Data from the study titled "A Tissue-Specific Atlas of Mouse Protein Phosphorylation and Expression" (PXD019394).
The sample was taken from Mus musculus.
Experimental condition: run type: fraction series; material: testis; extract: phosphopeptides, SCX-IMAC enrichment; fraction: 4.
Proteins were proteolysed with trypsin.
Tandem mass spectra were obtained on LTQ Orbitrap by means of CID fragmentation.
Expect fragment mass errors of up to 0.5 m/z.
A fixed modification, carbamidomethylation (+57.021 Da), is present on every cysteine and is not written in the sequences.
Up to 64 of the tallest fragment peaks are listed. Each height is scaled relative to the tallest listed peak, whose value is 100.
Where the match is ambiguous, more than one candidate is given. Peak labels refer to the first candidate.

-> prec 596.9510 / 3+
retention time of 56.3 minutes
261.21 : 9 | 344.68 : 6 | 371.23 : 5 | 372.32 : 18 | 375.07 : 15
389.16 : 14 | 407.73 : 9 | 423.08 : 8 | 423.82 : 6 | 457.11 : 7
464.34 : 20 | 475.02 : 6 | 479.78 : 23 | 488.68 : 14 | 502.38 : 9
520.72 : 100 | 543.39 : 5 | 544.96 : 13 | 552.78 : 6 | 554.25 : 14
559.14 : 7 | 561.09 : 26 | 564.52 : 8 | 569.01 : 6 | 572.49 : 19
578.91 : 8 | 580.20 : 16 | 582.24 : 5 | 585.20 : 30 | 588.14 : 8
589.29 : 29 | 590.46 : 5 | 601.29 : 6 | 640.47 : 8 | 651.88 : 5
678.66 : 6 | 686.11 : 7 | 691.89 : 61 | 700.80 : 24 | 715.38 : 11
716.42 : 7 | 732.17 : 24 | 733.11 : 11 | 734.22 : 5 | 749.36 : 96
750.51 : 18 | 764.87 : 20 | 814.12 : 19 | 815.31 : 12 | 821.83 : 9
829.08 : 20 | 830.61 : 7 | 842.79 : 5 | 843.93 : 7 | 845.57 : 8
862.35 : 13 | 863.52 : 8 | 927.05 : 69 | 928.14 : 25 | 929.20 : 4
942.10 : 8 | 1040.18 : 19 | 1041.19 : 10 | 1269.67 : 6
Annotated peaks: 261.21 y2, 389.16 y3, 502.38 y4, 589.29 y5, 749.36 y6, 375.07 y6^2+, 862.35 y7, 488.68 y8^2+, 686.11 b5, 814.12 b6, 407.73 b6^2+, 927.05 b7, 464.34 b7^2+, 520.72 b8^2+, 700.80 b11^2+, 821.83 b13^2+, 371.23 y3-H2O, 732.17 y6-NH3, 543.39 y9-H2O^2+, 475.02 b4-H3PO4, 588.14 b5-H3PO4, 651.88 b11-H3PO4^2+, 691.89 b11-H2O^2+, 764.87 b12^2+ or y12-H2O^2+, 564.52 precursor-H3PO4^3+, 590.46 y5 iso1, 733.11 y6-NH3 iso1, 750.51 y6 iso1, 815.31 b6 iso1, 863.52 y7 iso1, 928.14 b7 iso1
Assignment: NQS[Phospho]YLQLLCSLQNK (prob. 98%)
Modifications: phosphorylation on S3
Theoretical neutral mass: 1787.8277 Da
Precursor error: +1.9 ppm
Cleavages seen: 9 of 13
From protein: Outer kinetochore KNL1 complex subunit ZWINT (Zwint, Q9CQU5)
Protein positions: 214-227
Taxon: Mus musculus
Residues whose order the peaks leave open: N1-L5